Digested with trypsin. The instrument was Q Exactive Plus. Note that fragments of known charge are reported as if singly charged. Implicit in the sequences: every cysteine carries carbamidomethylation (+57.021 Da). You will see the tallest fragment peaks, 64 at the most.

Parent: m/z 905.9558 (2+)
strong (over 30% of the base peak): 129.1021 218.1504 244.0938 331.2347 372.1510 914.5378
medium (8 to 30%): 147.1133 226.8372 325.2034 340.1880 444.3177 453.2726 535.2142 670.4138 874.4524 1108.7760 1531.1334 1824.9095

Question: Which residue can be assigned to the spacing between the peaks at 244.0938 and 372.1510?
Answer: The peaks are 128.0572 apart, matching glutamine (Q) with residue mass 128.0586.

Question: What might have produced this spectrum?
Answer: NEQYSM[+15.9949]KPFPELIAK (99%)

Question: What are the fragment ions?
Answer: 129.1021 [y1-H2O] | 147.1133 [y1] | 218.1504 [y2] | 244.0938 [b2] | 331.2347 [y3] | 340.1880 [internal PEL] | 372.1510 [b3] | 444.3177 [y4] | 453.2726 [internal PELI] | 535.2142 [b4] | 670.4138 [y6] | 914.5378 [y8]

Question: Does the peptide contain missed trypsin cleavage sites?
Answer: No site was missed.